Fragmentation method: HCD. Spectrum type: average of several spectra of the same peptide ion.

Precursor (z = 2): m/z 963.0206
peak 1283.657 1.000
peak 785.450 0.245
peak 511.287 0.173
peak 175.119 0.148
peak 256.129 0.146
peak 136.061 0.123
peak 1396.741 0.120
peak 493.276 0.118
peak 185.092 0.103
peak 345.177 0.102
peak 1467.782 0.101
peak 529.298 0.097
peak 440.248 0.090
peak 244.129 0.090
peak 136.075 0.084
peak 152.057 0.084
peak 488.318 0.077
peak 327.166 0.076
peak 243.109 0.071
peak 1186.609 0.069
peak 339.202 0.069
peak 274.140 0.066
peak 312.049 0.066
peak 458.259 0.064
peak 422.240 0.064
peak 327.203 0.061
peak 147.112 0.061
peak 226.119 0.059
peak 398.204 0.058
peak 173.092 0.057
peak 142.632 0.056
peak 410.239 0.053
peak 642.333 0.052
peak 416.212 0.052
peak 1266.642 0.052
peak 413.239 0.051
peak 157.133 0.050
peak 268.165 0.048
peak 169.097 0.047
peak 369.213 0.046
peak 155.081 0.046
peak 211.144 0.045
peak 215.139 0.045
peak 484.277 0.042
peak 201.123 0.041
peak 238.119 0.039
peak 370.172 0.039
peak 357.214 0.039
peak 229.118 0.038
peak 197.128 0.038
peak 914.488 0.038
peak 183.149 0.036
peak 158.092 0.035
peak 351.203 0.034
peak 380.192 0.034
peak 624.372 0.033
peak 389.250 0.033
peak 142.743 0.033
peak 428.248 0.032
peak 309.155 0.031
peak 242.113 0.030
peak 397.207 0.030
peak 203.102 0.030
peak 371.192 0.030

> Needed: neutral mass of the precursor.
1924.027 Da, which is the difference m/z − 1.00728 multiplied by 2.

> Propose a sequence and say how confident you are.
TTAALALPGSQEPAEVTLR (high, 99%)

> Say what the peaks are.
1283.657 y12, 785.450 y7, 511.287 b6-H2O, 175.119 y1, 256.129 b3-H2O, 1396.741 y13, 185.092 b2-H2O, 345.177 b4, 1467.782 y14, 529.298 b6, 440.248 b5-H2O, 244.129 internal-TAA, 488.318 y4, 327.166 b4-H2O, 1186.609 y11, 339.202 internal-ALPG, 274.140 b3, 458.259 b5, 327.203 internal-AALA, 226.119 internal-TAA-H2O, 173.092 internal-TA, 642.333 y12++, 1266.642 y12-NH3, 268.165 internal-LPG, 169.097 internal-PA, 155.081 internal-PG, 211.144 internal-LP, 215.139 internal-TL, 201.123 internal-VT, 370.172 internal-PGSQ, 357.214 internal-TAAL, 229.118 internal-EV, 197.128 internal-TL-H2O, 914.488 y8, 183.149 internal-LP-CO, 158.092 y1-NH3, 624.372 b7-H2O, 389.250 y3, 242.113 internal-PGS, 397.207 internal-PAEV, 203.102 b2